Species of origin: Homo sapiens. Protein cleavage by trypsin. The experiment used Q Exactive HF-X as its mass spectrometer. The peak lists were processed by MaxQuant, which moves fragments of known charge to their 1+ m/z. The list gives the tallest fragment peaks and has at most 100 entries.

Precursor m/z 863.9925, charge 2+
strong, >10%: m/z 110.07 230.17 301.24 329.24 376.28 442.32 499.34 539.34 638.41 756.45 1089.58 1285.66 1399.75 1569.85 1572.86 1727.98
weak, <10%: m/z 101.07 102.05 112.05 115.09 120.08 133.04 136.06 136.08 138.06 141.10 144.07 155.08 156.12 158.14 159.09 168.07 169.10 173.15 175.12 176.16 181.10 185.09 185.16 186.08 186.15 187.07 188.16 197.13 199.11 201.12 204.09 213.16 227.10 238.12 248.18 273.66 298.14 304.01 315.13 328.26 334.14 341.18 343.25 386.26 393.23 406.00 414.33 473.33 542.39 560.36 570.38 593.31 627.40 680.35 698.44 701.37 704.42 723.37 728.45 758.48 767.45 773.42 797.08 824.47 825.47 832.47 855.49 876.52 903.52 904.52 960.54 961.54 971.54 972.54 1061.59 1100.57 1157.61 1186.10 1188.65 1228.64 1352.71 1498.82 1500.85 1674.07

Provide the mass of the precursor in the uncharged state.
Result 1725.970 Da; calc: (m/z − 1.00728) × 2.

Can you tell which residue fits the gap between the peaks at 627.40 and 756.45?
The two peaks differ by 129.05; this matches glutamate (E), residue mass 129.04.

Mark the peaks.
102.05 imm. E, 120.08 imm. F, 136.08 imm. Y, 187.07 GE internal, 230.17 intact tag, 301.24 a_1, 315.13 GAGE internal, 329.24 b_1, 334.14 GEF internal, 376.28 y_1, 414.33 a_2, 442.32 b_2, 499.34 b_3, 539.34 y_2, 542.39 a_4, 570.38 b_4, 627.40 b_5, 638.41 y_3, 728.45 a_6, 756.45 b_6, 767.45 y_4, 824.47 y_5, 903.52 b_7, 960.54 b_8, 971.54 y_6, 972.54 y_6 M+1, 1061.59 a_9, 1089.58 b_9, 1157.61 y_8, 1188.65 b_10, 1228.64 y_9, 1285.66 y_10

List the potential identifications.
[+229.1629]-VIGAGEFGEVYK[+229.1629]
Match confidence: 0.99

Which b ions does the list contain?
b1, b2, b3, b4, b5, b6, b7, b8, b9 and b10.

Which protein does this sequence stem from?
Ephrin type-B receptor 1 (EPHB1, P54762), residues 624 to 635; it is shared, with other genes numbering 1.